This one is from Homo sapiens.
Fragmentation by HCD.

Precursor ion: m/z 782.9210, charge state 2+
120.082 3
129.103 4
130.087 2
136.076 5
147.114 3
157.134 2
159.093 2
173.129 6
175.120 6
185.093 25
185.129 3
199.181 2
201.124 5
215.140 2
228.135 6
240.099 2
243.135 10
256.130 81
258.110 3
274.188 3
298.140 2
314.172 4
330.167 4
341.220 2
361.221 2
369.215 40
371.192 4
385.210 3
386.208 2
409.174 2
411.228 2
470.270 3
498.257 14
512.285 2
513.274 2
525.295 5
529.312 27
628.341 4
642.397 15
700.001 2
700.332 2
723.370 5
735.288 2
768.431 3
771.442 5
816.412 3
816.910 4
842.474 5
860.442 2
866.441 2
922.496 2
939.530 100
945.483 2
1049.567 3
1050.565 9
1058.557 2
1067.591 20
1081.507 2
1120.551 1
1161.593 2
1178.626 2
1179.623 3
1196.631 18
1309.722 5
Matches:
#1 [Acetyl]-AAALEQPAELPASVR: 0.99
PTMs: acetylation on the N-terminus; Chemical formula: C68H113N19O23; Calculated mass: 1563.8257 Da; Matched intensity: 85%; Bonds covered: 12 of 14; Organism: Homo sapiens; Observed mass: 1563.827 Da; Residues the ladder does not order: A1-A2, P11-A12
Annotated peaks:
157.134,internal AL-CO
175.120,y1
185.093,b2
185.129,internal AL
215.140,internal LE-CO
228.135,a3
240.099,internal EQ-H2O
243.135,internal LE
256.130,b3
258.110,internal EQ
274.188,y2
298.140,internal PAE
314.172,internal ALE
341.220,a4
361.221,y3
369.215,b4
371.192,internal LEQ
385.210,internal AALE
411.228,internal PAEL
470.270,y9^2+
498.257,b5
512.285,y5-NH3
525.295,y10-H2O^2+
529.312,y5
642.397,y6
723.370,b7
771.442,y7
842.474,y8
922.496,y9-NH3
939.530,y9
1050.565,y10-NH3
1067.591,y10
1178.626,y11-H2O
1196.631,y11
1309.722,y12